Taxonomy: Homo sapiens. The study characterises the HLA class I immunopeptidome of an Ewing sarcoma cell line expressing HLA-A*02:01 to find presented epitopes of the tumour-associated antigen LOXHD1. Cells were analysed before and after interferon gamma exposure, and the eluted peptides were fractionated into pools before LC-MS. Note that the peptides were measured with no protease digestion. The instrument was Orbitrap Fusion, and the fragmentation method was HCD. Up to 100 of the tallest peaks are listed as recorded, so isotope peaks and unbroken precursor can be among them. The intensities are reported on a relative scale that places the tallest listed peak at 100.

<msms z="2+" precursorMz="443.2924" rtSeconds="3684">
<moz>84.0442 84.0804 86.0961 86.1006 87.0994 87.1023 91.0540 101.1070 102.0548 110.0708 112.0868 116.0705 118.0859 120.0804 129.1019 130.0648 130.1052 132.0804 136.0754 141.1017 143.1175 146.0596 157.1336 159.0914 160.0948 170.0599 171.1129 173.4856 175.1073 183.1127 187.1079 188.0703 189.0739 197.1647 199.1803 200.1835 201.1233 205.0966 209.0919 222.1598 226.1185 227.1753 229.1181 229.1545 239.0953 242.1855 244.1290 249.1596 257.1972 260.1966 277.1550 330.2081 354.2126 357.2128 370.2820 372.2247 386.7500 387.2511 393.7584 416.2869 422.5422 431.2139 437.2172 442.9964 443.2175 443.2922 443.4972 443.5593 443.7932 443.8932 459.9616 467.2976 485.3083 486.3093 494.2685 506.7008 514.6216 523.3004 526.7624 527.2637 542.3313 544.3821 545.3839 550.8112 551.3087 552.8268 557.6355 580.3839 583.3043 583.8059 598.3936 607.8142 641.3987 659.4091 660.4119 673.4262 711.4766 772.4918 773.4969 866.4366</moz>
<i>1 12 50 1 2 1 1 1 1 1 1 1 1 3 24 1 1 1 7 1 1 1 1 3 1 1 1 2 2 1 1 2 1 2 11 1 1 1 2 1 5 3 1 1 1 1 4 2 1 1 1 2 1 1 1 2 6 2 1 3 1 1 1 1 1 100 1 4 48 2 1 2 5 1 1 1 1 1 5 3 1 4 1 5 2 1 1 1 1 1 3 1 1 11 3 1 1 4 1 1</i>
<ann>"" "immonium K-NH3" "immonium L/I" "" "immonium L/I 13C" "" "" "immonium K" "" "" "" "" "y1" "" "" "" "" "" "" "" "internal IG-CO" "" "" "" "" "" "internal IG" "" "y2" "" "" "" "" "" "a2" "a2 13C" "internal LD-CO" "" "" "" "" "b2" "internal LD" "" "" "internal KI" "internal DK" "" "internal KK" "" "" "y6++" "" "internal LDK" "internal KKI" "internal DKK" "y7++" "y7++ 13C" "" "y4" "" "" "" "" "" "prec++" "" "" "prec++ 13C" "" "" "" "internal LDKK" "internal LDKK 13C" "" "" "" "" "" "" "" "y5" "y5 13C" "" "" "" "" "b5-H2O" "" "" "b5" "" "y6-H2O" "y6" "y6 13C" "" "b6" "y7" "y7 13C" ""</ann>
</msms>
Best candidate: LLDKKIGV
Assignment confidence: very strong
PTMs: none; Formula: C41H76N10O11; Precursor mass error: +0.8 ppm; Intensity explained: 72%; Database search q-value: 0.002; Protein match: T-complex protein 1 subunit beta (CCT2, P78371); Location: 219-226; Neutral mass: 884.570 Da